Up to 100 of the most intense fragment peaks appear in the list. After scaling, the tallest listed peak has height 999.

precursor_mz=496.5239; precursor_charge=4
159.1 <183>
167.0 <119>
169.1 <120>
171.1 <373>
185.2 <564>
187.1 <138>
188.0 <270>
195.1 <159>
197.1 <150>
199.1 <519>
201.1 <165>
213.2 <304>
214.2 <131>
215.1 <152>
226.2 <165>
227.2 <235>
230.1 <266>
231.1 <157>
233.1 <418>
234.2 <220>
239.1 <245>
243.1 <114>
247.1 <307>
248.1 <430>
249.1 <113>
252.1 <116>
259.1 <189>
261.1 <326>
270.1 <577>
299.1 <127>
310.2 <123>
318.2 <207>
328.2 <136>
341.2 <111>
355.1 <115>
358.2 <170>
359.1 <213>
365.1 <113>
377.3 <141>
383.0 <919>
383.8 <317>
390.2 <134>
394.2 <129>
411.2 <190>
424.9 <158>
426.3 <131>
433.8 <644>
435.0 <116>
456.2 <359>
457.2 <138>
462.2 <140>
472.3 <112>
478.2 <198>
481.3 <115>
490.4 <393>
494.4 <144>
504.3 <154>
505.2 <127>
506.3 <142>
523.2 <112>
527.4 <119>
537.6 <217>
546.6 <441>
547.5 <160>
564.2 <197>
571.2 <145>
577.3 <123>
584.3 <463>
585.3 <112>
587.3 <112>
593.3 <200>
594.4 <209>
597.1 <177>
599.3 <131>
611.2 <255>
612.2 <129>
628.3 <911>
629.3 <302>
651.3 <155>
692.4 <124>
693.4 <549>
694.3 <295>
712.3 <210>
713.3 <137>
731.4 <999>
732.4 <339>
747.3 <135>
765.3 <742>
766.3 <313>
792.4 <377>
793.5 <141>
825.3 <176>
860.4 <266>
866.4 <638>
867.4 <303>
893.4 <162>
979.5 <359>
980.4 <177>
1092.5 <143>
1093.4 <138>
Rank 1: GLQK[+8.0142]EEVVLLTHGDSVDK[+8.0142]
How sure: 0.99
PTMs: a heavy SILAC label on K4 and a heavy SILAC label on K18 | Molecular formula: C73[13C]12H143N19[15N]4O30 | Mass error: +0.5 ppm | Explained intensity: 38% | Bond coverage: 14 of 17 | From protein: GMP synthase [glutamine-hydrolyzing] (GMPS, P49915) | Location: 142-159 | Protein's organism: Homo sapiens | Neutral mass: 1982.066 Da | Order not fixed by the main ion series: G1-L2, K4-E5, D17-K18
What each peak is: 171.1 b2; 185.2 y3²⁺; 252.1 y2-H2O; 270.1 y2; 299.1 b3; 433.8 y8²⁺; 456.2 y4; 457.2 y4 isotope; 490.4 y9²⁺; 546.6 y10²⁺; 564.2 b5; 571.2 y5; 628.3 y6; 629.3 y6 isotope; 693.4 b6; 694.3 b6 isotope; 747.3 y7-H2O; 765.3 y7; 766.3 y7 isotope; 792.4 b7; 793.5 b7 isotope; 866.4 y8; 867.4 y8 isotope; 979.5 y9; 980.4 y9 isotope; 1092.5 y10

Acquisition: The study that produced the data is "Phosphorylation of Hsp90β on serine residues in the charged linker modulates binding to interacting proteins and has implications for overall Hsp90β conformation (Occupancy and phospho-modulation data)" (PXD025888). The sample material stems from Homo sapiens. The instrument was Orbitrap Fusion. Fragment m/z values are accurate only to about 0.5.